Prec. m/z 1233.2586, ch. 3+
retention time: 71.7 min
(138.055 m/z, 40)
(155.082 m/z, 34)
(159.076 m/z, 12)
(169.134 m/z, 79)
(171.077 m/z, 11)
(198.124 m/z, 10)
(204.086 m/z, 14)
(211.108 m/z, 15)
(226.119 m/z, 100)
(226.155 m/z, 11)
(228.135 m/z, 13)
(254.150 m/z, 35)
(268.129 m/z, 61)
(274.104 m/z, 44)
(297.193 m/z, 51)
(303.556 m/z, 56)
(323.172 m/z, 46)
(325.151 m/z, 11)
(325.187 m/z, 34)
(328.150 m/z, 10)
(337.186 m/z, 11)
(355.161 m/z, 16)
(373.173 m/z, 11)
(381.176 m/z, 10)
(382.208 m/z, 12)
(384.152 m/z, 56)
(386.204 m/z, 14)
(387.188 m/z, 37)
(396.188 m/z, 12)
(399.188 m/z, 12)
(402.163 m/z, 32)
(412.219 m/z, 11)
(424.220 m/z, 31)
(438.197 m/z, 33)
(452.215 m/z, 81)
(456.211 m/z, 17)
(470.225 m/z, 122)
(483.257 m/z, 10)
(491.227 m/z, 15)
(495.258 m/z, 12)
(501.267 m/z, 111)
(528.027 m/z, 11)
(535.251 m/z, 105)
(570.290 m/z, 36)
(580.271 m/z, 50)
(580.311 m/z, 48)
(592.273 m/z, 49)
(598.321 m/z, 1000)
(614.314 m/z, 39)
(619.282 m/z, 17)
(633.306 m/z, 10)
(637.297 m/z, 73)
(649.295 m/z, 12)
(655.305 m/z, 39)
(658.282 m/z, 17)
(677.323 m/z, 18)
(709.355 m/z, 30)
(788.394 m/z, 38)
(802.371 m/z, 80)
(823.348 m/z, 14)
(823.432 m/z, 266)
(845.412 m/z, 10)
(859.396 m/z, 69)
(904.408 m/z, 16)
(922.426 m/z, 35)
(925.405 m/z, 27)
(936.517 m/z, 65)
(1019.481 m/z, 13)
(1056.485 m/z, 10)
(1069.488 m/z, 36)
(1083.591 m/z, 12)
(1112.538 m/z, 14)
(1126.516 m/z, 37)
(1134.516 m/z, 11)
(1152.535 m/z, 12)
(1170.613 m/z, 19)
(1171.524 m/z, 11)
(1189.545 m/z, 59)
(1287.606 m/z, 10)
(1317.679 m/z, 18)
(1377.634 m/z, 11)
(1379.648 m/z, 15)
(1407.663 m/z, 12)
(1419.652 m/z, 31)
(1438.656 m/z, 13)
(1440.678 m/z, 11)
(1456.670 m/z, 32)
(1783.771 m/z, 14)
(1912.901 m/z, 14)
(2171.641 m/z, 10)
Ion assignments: internal-GP 155.082 | b2+ 159.076 | internal-P(+15.99)G 171.077 | internal-PQ-CO 198.124 | internal-PP(+15.99) 211.108 | internal-PQ 226.119 | internal-GPV 254.150 | internal-GPP(+15.99) 268.129 | b3+ 274.104 | internal-PQP 323.172 | internal-GPP(+15.99)G 325.151 | internal-AGPV 325.187 | internal-PQE 355.161 | internal-P(+15.99)GPP(+15.99) 381.176 | b5-H2O+ 384.152 | y3-H2O+ 386.204 | y3-NH3+ 387.188 | internal-PPSGG 396.188 | b5+ 402.163 | y7++ 412.219 | internal-P(+15.99)GPP(+15.99)G 438.197 | internal-PPQE 452.215 | y4-H2O+ 483.257 | internal-FSFL 495.258 | y4+ 501.267 | internal-PP(+15.99)GPP(+15.99)G 535.251 | b7-H2O+ 580.271 | y5-H2O+ 580.311 | y5+ 598.321 | b8-H2O+ 637.297 | b8+ 655.305 | internal-PQPPQE 677.323 | y6-NH3+ 709.355 | y7+ 823.432 | b11-H2O+ 904.408 | b11+ 922.426 | y8+ 936.517 | b12+ 1019.481 | y9+ 1083.591 | y21-H2O++ 1112.538 | y10+ 1170.613 | b14+ 1189.545 | y11+ 1317.679 | b17-H2O+ 1438.656 | b17+ 1456.670
Rank 1: TGDAGPVGPP(+15.99)GPP(+15.99)GP(+15.99)PGP(+15.99)PGPPSGGFDFSFLPQPPQEK, probability 0.10; or TGDAGPVGP(+15.99)PGPP(+15.99)GPP(+15.99)GP(+15.99)PGPPSGGFDFSFLPQPPQEK, probability 0.10; or TGDAGPVGP(+15.99)PGPP(+15.99)GP(+15.99)PGPP(+15.99)GPPSGGFDFSFLPQPPQEK, probability 0.10; or other, probability 0.70
Positional isomers that this scan does not fully resolve.

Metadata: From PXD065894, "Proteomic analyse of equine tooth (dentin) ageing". Species: Equus caballus. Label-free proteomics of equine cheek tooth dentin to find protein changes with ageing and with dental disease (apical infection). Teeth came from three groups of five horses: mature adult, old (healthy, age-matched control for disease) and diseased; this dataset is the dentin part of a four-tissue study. The proteins were cleaved with trypsin. MS/MS acquired on Q Exactive HF.